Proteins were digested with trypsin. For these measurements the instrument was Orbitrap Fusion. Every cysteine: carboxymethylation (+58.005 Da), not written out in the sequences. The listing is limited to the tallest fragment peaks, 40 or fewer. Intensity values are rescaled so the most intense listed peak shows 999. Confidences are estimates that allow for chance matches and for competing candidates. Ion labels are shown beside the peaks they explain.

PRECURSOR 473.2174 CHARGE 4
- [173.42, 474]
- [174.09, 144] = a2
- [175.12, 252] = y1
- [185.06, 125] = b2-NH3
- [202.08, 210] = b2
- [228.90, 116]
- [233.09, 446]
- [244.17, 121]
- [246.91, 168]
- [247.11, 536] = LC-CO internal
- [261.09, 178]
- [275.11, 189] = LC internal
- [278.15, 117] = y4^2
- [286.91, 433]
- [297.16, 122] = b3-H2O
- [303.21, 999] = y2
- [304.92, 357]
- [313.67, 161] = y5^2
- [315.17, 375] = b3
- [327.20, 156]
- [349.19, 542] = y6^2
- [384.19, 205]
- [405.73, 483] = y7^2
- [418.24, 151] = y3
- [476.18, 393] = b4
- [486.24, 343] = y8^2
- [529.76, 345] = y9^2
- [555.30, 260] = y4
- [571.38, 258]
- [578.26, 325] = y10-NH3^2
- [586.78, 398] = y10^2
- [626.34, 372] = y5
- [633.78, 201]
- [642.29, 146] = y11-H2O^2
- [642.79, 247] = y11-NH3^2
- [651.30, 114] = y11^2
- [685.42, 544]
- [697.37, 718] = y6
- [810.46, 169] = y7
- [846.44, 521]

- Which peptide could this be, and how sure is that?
  * NSLCIENSCIAAHDKR [0.99]

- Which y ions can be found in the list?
  y1, y2, y3, y4, y5, y6, y7, y8, y9, y10 and y11.

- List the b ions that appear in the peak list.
  b2, b3 and b4.

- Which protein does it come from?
  Transforming growth factor-beta-induced protein ig-h3 (TGFBI, Q15582), residues 470 to 485.

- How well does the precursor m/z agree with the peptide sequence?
  The computed m/z is 473.2175; the error is therefore -0.1 ppm.